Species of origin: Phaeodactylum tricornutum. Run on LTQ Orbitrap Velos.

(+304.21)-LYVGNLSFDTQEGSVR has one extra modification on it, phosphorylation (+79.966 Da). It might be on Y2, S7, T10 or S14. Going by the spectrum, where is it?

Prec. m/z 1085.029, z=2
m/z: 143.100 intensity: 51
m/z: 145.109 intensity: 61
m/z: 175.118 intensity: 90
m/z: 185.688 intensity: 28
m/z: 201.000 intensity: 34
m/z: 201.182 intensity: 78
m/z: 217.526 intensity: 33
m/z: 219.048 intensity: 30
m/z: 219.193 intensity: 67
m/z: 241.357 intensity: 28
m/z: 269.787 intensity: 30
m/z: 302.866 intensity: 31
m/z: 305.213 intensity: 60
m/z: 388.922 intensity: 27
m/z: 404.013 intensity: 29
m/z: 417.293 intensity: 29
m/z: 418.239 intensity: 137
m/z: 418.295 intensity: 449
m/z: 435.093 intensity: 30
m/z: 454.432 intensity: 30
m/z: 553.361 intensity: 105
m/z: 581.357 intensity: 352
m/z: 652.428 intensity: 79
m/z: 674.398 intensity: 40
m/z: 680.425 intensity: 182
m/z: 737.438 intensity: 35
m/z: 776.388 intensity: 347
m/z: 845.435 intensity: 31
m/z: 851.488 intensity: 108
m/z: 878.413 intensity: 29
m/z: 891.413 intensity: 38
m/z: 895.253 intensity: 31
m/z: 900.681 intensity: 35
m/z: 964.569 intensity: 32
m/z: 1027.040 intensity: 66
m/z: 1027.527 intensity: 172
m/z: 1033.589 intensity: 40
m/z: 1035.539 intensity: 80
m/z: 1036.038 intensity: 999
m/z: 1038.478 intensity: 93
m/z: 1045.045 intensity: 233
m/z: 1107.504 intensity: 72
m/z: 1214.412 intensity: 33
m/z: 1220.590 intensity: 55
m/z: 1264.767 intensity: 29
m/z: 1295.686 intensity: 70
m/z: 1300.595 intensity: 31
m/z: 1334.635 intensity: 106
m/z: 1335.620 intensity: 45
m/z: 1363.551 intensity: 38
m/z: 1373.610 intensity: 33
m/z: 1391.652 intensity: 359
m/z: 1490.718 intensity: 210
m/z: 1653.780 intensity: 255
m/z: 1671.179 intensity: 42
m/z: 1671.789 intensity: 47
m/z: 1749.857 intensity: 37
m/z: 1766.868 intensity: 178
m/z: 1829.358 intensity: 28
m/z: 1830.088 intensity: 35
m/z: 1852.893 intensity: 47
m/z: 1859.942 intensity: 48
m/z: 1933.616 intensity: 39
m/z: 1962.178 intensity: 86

The modification is placed on S7, which gives (+304.21)-LYVGNLS(+79.97)FDTQEGSVR. The ions y7 at 776.388, y8 at 891.413 and y9 at 1038.478 fit S7 and not T10. The site that agrees with b2 at 581.357, b3 at 680.425 and b5 at 851.488 is S7 and not Y2. What is seen for y4 at 418.239, y7 at 776.388 and y9 at 1038.478 fits S7 and does not fit S14.

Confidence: 99%
Peak labels: 175.118 y1, 305.213 tag ion, 418.239 y4, 418.295 b1, 553.361 a2, 581.357 b2, 652.428 a3, 680.425 b3, 776.388 y7, 851.488 b5, 891.413 y8, 964.569 b6, 1033.589 b7-H3PO4, 1036.038 prec-H3PO4^2, 1038.478 y9, 1107.504 y10-H3PO4, 1220.590 y11-H3PO4, 1295.686 b9-H3PO4, 1334.635 y12-H3PO4, 1335.620 y12-H3PO4 13C, 1391.652 y13-H3PO4, 1490.718 y14-H3PO4